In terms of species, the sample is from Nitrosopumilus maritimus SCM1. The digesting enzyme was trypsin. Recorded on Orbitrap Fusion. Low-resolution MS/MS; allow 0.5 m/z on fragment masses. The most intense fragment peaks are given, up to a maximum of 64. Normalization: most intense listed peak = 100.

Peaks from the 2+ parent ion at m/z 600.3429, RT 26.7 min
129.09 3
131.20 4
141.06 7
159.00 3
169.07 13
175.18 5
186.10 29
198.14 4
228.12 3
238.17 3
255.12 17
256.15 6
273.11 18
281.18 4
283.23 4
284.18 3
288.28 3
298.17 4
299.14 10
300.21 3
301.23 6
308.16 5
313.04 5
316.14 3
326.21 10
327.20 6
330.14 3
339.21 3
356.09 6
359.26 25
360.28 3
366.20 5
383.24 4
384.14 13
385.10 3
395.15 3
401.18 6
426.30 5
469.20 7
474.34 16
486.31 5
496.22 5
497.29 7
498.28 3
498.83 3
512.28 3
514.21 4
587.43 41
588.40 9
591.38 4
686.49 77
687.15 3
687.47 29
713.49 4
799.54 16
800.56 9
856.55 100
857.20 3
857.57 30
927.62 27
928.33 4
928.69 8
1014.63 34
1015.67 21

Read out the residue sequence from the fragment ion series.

Taking the precursor at m/z 600.3429 with its charge of 2+, we get a neutral mass of 1198.671 Da.

y ions read from the C-terminal end; the starting point is water plus a proton (19.018):
y1 175.18: +156.16 = R
y2 288.28: +113.10 = L/I
y3 359.26: +70.98 = A
y4 474.34: +115.08 = D
y5 587.43: +113.09 = L/I
y6 686.49: +99.06 = V
y7 799.54: +113.05 = L/I
y8 856.55: +57.01 = G
y9 927.62: +71.07 = A
y10 1014.63: +87.01 = S
Going from the last y ion to the whole peptide (MH+): 185.05 = a gap that could be A + N, or G + K/Q

From a start of one proton (1.007), the b ions read from the N-terminal end:
b2 186.10: +185.09 = a gap that could be A + N, or G + K/Q
b3 273.11: +87.01 = S
b? 401.18: +128.07 = a gap that could be K/Q, or A + G
b? 514.21: +113.03 = L/I

Sequence with mass gaps: [185.09]SAGLVLDALR. Any L could be I.

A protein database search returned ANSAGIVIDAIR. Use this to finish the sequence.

- AN: calculated 185.080, observed 185.09
Whole peptide: calculated 1198.667 Da, measured 1198.671.

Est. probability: 0.99
Marked peaks: 175.18 -> y1+; 288.28 -> y2+; 359.26 -> y3+; 474.34 -> y4+; 587.43 -> y5+; 686.49 -> y6+; 799.54 -> y7+; 856.55 -> y8+; 927.62 -> y9+; 1014.63 -> y10+; 186.10 -> b2+; 273.11 -> b3+; 401.18 -> b5+; 514.21 -> b6+; 169.07 -> b2-NH3+; 255.12 -> b3-H2O+; 326.21 -> b4-H2O+; 383.24 -> b5-H2O+; 384.14 -> b5-NH3+; 496.22 -> b6-H2O+; 497.29 -> b6-NH3+; 316.14 -> a4+; 486.31 -> a6+; 591.38 -> precursor-H2O++; 360.28 -> y3+ 13C; 385.10 -> b5-NH3+ 13C; 498.28 -> b6-NH3+ 13C; 588.40 -> y5+ 13C; 800.56 -> y7+ 13C; 1015.67 -> y10+ 13C